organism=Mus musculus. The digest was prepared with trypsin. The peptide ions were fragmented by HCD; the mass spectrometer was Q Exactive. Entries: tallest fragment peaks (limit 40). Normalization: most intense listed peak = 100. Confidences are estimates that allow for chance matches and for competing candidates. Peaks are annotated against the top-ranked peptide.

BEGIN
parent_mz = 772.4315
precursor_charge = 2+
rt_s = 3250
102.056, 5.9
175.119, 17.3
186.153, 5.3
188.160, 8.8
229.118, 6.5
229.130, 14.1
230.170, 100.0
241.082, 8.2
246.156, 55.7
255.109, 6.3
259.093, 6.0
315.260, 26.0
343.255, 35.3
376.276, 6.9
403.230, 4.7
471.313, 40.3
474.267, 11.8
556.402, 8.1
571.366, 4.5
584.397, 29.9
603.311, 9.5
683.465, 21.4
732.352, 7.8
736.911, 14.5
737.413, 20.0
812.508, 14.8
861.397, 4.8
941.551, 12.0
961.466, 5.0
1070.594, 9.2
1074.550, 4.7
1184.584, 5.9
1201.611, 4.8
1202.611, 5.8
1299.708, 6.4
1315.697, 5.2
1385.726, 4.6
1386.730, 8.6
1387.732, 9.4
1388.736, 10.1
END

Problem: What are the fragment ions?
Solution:
  102.056 imm(E)
  229.118 internal VE
  229.130 y2-NH3
  230.170 whole tag
  241.082 internal EE-H2O
  246.156 y2
  259.093 internal EE
  315.260 a1
  343.255 b1
  471.313 b2
  474.267 y4
  556.402 a3
  584.397 b3
  603.311 y5
  683.465 b4
  732.352 y6
  812.508 b5
  861.397 y7
  941.551 b6
  1070.594 b7
  1184.584 y10-NH3
  1201.611 y10
  1202.611 y10 13C

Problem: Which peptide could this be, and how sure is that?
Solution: (tmt)-IQLVEEELDRA [99%]

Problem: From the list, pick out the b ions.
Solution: b1, b2, b3, b4, b5, b6 and b7.

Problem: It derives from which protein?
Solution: Tropomyosin beta chain (Tpm2, P58774), residues 92 to 102 (other genes whose proteins hold it: 3).

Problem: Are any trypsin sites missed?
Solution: Cleavage did not occur after R10; the total is 1.